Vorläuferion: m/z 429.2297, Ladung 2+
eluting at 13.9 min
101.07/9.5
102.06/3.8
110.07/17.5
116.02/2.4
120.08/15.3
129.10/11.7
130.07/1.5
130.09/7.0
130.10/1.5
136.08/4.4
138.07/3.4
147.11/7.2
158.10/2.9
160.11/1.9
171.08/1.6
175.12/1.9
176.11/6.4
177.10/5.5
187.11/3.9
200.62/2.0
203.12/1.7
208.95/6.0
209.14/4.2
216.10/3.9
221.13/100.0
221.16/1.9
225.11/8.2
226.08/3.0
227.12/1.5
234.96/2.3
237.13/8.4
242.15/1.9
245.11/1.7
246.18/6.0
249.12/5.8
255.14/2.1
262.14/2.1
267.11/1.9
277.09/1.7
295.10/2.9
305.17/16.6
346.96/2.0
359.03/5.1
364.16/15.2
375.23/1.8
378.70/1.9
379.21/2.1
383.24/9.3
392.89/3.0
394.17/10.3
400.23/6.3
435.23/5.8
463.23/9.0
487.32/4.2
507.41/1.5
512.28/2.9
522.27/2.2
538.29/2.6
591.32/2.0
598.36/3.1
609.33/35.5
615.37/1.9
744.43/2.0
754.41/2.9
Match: TFPEHVK
Conf.: 0.99
Alternative assignments: n/a
Mods: none
Elemental formula: C40H60N10O11
Error: +0.6 ppm
Share of listed intensity explained: 65%
Species: Salmo salar
Marked peaks: a2+ = 221.13, y5+ = 609.33, imm H = 110.07, y5++ = 305.17, imm F = 120.08, PEH internal = 364.16, y1-H2O+ = 129.10, y3+ = 383.24, PEHV internal = 463.23, HV internal = 237.13, y1+ = 147.11, y1-NH3+ = 130.09, y2+ = 246.18, b2+ = 249.12, HV-CO internal = 209.14, imm E = 102.06, y4+ = 512.28, y5-H2O+ = 591.32, y6++ = 378.70

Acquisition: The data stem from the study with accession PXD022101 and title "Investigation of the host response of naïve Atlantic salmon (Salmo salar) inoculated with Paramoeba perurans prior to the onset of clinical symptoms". The origin of the sample is Salmo salar. Conditions of this sample: material: blood serum. The protease here was trypsin. Spectra were recorded on Q Exactive using HCD fragmentation.